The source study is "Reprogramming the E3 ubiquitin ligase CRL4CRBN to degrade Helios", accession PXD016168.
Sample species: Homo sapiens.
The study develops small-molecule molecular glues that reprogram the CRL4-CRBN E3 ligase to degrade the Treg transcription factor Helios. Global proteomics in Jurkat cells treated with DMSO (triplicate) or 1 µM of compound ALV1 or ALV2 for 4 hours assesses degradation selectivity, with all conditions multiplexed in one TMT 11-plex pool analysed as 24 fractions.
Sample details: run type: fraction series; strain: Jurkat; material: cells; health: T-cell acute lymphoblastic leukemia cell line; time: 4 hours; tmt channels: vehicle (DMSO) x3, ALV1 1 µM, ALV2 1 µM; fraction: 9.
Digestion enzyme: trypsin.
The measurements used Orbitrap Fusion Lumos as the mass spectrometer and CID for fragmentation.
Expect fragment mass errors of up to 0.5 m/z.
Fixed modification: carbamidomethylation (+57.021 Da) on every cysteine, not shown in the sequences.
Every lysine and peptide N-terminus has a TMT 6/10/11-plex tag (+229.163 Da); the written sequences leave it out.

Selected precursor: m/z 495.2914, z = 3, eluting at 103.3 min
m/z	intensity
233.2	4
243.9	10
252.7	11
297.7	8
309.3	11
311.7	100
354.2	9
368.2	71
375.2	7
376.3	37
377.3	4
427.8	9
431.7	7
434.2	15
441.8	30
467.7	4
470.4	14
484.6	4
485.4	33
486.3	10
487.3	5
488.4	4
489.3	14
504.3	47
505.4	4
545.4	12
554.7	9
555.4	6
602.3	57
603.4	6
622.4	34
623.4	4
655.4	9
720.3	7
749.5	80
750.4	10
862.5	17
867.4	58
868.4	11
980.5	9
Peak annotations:
545.4 → y5
602.3 → y6 +G
749.5 → y7 +F
862.5 → y8 +L
431.7 → y8^2
485.4 → b3 +AIA
622.4 → b4 +H
311.7 → b4^2
368.2 → b5^2 +L
441.8 → b6^2 +F
555.4 → b9^2 +GGI
655.4 → b11^2 +AE
470.4 → b7^2 or y4-18
489.3 → p-18^3
486.3 → b3 M+1
603.4 → y6 M+1
623.4 → b4 M+1
750.4 → y7 M+1
Best match: AIAHLFGGIAER
Reliability: high
Other contenders: none
Mods: only the fixed ones
Formula: C65[13C]4H111N18[15N]O17
Calculated monoisotopic mass: 1482.8510 Da
Error: +0.9 ppm
Explained intensity: 64%
Bond coverage: 7 of 11
Protein: Kinesin-like protein KIF21B (KIF21B, O75037)
Taxon: Homo sapiens
Observed mass: 1482.852 Da
Stretches of unproven order: A1-A3, G8-I9, A10-E11